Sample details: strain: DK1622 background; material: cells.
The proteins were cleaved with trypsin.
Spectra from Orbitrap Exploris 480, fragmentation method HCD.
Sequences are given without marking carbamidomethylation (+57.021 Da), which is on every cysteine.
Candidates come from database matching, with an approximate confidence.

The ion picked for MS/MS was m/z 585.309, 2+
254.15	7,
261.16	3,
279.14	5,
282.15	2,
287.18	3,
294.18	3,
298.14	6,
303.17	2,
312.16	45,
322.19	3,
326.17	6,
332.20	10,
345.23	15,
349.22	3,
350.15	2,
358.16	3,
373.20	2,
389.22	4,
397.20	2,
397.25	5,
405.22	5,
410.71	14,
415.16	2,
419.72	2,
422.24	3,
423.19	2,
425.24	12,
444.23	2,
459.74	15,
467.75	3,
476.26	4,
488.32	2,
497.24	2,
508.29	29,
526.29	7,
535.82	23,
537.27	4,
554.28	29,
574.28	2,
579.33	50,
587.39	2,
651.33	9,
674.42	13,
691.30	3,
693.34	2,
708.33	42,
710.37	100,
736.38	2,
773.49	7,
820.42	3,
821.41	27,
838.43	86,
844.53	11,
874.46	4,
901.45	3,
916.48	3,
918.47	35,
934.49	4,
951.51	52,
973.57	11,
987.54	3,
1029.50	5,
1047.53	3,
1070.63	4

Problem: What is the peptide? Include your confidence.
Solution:
1) AFLQMAYGLR, 99%

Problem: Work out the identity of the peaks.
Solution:
  261.16 int(FL)
  332.20 b3
  345.23 y3
  389.22 int(FLQ)
  405.22 int(AYGL)
  419.72 y7++
  444.23 int(LQMA)
  467.75 y8-NH3++
  476.26 y8++
  508.29 y4
  574.28 b5-NH3
  579.33 y5
  693.34 y6-NH3
  710.37 y6
  821.41 y7-NH3
  838.43 y7
  951.51 y8
Probably co-isolated: VPEAVSVLLSR (2+), giving b3 326.17, y4 488.32, y5 587.39, y6 674.42, y7 773.49, y8 844.53, y9 973.57, y10 1070.63